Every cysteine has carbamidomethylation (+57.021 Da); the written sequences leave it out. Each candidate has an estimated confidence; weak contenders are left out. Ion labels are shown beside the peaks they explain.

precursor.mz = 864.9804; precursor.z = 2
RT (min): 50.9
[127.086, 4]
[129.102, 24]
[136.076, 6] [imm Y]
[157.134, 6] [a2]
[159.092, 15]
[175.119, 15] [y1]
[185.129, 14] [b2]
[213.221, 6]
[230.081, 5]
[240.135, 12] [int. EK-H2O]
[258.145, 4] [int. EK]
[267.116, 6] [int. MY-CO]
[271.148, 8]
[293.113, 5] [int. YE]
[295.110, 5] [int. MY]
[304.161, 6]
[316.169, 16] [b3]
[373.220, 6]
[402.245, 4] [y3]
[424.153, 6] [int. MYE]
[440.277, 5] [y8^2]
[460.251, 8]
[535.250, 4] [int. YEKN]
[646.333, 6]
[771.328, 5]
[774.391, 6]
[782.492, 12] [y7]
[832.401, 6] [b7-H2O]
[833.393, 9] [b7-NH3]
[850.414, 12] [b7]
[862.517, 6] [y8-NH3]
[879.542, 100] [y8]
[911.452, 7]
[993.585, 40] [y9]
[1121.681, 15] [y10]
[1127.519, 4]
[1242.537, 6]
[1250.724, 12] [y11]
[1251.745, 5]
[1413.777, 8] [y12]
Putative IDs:
#1 ALMYEKNPPLAVVQR: 99%
PTMs: none; Chemical formula: C78H129N21O21S; Theoretical neutral mass: 1727.9393 Da; Precursor error: +4.0 ppm; Intensity explained: 73%; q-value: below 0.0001; Source protein: Ras GTPase-activating-like protein IQGAP1 (DPMN_106592, A0A9D4K591); Residues: 979-993; Precursor neutral mass: 1727.946 Da; Order taken from the database: A1-L2, P9-V12, V13-Q14

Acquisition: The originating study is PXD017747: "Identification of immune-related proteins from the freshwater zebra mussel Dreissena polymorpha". Organism of origin: Dreissena polymorpha. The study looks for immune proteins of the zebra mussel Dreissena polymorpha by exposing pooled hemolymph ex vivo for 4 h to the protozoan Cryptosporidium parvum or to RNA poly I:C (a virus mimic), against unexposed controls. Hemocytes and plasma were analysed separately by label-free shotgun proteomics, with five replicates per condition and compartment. Enzyme used for proteolysis: trypsin. The mass spectrometer was Q Exactive HF.